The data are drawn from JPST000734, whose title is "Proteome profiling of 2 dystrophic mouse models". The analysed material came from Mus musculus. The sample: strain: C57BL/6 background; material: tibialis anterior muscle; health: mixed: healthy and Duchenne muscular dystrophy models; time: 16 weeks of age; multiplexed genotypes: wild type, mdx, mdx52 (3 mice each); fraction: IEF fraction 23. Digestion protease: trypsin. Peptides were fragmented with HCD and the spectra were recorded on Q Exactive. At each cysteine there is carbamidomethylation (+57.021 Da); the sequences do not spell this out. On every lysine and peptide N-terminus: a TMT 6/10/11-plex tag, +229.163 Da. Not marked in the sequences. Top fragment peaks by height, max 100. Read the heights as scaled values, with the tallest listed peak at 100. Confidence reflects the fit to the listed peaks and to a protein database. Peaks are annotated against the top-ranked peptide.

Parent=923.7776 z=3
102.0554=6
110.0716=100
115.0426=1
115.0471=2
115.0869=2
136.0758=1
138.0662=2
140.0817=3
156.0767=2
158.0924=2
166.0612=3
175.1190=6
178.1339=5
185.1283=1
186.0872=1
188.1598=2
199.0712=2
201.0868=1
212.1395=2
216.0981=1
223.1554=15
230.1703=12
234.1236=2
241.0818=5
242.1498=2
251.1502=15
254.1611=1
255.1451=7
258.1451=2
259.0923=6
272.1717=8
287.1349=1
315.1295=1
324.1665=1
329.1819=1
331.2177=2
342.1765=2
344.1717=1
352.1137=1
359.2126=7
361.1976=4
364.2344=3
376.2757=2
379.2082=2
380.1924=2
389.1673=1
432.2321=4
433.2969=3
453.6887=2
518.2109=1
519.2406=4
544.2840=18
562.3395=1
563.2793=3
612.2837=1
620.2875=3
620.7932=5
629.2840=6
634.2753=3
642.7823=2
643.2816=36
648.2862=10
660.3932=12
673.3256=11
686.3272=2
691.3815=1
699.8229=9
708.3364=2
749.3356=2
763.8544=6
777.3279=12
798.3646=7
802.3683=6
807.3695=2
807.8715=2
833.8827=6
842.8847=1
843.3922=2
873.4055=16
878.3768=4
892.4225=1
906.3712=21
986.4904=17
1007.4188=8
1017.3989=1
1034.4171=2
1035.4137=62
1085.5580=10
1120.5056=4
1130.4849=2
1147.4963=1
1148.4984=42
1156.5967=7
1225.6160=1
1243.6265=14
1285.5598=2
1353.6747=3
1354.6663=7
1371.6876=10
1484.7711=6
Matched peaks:
- imm(E), 102.0554
- imm(H), 110.0716
- y1-NH3, 158.0924
- y1, 175.1190
- internal LA, 185.1283
- internal GQ, 186.0872
- internal AE, 201.0868
- internal QS, 216.0981
- internal IH-CO, 223.1554
- intact tag, 230.1703
- internal EE-H2O, 241.0818
- internal IQ, 242.1498
- internal IH, 251.1502
- y2-H2O, 254.1611
- y2-NH3, 255.1451
- internal SAV, 258.1451
- internal EE, 259.0923
- y2, 272.1717
- internal QSA, 287.1349
- internal EGQ, 315.1295
- internal IQS, 329.1819
- a1, 331.2177
- y3-NH3, 342.1765
- b1, 359.2126
- internal IHI, 364.2344
- internal HIQ, 379.2082
- internal EIH, 380.1924
- b2, 519.2406
- y5, 544.2840
- a3, 620.2875
- b8-H2O²⁺, 634.2753
- b8²⁺, 643.2816
- b3, 648.2862
- y6, 673.3256
- b9²⁺, 699.8229
- a4, 749.3356
- b10²⁺, 763.8544
- b4, 777.3279
- b11-H2O²⁺, 798.3646
- y7, 802.3683
- b11²⁺, 807.3695
- b11²⁺+i, 807.8715
- b12-H2O²⁺, 833.8827
- b12²⁺, 842.8847
- b12²⁺+i, 843.3922
- y8, 873.4055
- a5, 878.3768
- b13²⁺, 892.4225
- b5, 906.3712
- y9, 986.4904
- a6, 1007.4188
- b6-H2O, 1017.3989
- b6, 1035.4137
- y10, 1085.5580
- a7, 1120.5056
- b7-H2O, 1130.4849
- b7, 1148.4984
- y11, 1156.5967
- y12-H2O, 1225.6160
- y12, 1243.6265
- b8, 1285.5598
- y13-H2O, 1353.6747
- y13-NH3, 1354.6663
- y13, 1371.6876
- y14, 1484.7711
Top candidate: ECEEEEIHIQSAVLAEEGQSPR - 0.99
Modified residues: only the fixed ones; Precursor error: -0.6 ppm; Bonds covered: 19 of 21; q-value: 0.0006; From protein: Utrophin (Utrn, E9Q6R7); Position in protein: 276-297; Protein's organism: Mus musculus; Order not fixed by the main ion series: G18-S20